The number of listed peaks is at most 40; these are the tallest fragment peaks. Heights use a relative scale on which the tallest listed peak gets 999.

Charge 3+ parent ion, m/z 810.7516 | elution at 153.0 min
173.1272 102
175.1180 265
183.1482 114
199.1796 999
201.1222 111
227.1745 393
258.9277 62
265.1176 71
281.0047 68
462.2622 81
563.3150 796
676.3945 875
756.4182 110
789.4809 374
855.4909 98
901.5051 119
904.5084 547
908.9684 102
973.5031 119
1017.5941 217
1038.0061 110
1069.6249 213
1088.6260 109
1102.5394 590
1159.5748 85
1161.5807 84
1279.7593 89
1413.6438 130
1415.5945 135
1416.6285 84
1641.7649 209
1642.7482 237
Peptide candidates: {"LIEEENVDRDEALDILTSSLR": "secure, 99%"}
Molecular formula: C102H172N28O40
Theoretical neutral mass: 2429.2286 Da
Precursor error: +1.8 ppm
Explained intensity: 80%
Bonds covered: 12 of 20
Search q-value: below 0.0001
Source protein: Topoisomerase 1-associated factor 1 (TOF1, P53840)
Organism: Saccharomyces cerevisiae
Order not shown by the fragments: N6-E11, S18-L20
Assigned peaks:
173.1272 102 internal-SL-CO
175.1180 265 y1
183.1482 114 ?
199.1796 999 a2
201.1222 111 internal-SL
227.1745 393 b2
258.9277 62 ?
265.1176 71 ?
281.0047 68 ?
462.2622 81 y4
563.3150 796 y5
676.3945 875 y6
756.4182 110 ?
789.4809 374 y7
855.4909 98 ?
901.5051 119 ?
904.5084 547 y8
908.9684 102 y16²⁺
973.5031 119 y17²⁺
1017.5941 217 y9
1038.0061 110 y18²⁺
1069.6249 213 ?
1088.6260 109 y10
1102.5394 590 y19²⁺
1159.5748 85 ?
1161.5807 84 ?
1279.7593 89 ?
1413.6438 130 b12
1415.5945 135 ?
1416.6285 84 ?
1641.7649 209 b14
1642.7482 237 ?

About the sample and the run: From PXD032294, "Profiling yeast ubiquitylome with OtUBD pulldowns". The sample derives from Saccharomyces cerevisiae. The sample: material: whole cell lysate, affinity pulldown eluate; medium: YPD; time: mid-exponential phase. The proteins had been digested by trypsin. The peptides were measured on Q Exactive.